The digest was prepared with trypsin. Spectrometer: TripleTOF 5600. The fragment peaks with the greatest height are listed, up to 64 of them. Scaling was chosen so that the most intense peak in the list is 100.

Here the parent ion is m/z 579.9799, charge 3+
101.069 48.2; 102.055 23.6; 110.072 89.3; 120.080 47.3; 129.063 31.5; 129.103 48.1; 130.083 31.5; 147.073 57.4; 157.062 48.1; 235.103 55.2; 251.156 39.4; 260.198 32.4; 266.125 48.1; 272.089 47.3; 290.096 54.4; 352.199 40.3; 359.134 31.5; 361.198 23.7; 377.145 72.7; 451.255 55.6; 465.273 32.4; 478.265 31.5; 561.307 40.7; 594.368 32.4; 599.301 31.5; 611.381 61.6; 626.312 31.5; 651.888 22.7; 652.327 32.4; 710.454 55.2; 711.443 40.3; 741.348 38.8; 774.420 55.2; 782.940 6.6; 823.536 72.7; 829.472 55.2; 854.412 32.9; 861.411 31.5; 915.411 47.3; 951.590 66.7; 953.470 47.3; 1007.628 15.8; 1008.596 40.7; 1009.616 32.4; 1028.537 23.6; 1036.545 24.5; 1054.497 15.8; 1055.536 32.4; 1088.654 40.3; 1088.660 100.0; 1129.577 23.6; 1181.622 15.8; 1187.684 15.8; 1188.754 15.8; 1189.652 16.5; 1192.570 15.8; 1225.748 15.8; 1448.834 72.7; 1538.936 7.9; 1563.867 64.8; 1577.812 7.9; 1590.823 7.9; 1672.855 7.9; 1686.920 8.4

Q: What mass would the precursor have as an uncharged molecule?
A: By the relation M = (m/z − 1.00728) × 3, M is 1736.918 Da.

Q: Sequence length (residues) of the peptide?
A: It has 15 residues.

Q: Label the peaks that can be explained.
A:
| m/z | ion |
|---|---|
| 260.198 | y2 +LK |
| 611.381 | y5 +THL |
| 710.454 | y6 +V |
| 823.536 | y7 +L |
| 951.590 | y8 +Q |
| 1088.660 | y9 +H |
| 594.368 | y10++ +V |
| 1448.834 | y12 +FN |
| 1563.867 | y13 +D |
| 290.096 | b3 +SSD |
| 915.411 | b8 |
| 129.103 | y1-H2O |
| 157.062 | b2-H2O |
| 272.089 | b3-H2O |
| 352.199 | internal THL |
| 377.145 | internal DFN |
| 110.072 | imm(H) |
| 120.080 | imm(F) |

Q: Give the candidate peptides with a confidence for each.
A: SSDFNVHQLVTHLLK
Certainty: very strong

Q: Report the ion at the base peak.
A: The ion observed at m/z 1088.660 is y9. It represents the last 9 residues (HQLVTHLLK), charge 1+.